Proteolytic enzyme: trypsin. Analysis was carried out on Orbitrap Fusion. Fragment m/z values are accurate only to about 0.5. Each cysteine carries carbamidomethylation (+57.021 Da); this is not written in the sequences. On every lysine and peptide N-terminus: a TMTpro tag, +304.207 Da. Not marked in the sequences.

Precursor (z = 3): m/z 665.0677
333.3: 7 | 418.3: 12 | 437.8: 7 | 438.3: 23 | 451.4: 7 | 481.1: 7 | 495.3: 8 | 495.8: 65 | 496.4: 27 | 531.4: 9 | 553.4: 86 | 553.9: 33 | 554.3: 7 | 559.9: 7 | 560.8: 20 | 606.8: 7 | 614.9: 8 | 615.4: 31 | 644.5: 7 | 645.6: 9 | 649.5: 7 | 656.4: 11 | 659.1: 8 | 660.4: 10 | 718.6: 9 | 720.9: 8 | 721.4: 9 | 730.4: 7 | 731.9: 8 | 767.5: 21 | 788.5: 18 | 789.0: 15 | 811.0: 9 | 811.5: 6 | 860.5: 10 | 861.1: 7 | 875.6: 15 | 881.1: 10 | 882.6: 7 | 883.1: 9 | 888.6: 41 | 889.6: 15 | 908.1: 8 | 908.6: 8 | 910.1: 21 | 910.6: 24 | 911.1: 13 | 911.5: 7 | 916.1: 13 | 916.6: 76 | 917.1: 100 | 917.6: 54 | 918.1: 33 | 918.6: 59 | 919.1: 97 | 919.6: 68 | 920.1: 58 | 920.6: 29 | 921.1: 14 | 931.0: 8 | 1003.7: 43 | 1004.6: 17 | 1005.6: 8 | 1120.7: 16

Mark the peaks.
y6^2+ at 495.8, y7^2+ +D at 553.4, y10^2+ +ELD at 731.9, y11^2+ +I at 788.5, b1 +I at 418.3, b2 +I at 531.4, b3 +E at 660.4, b5 +LD at 888.6, b6 +D at 1003.7, b7^2+ +K at 718.6, b9^2+ +GQ at 811.0, b11^2+ +VV at 910.1, b10^2+ or a5 at 860.5, b5 13C at 889.6, b6 13C at 1004.6

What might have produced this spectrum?
IIELDDKGQVVR, probability 99%

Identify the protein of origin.
Gamma-butyrobetaine dioxygenase (BBOX1, F6YUX3), residues 277 to 288.

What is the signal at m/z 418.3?
m/z 418.3, ion b1, the first residue (I), charge 1+.

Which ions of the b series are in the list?
b1, b2, b3, b5, b6, b7, b9 and b11.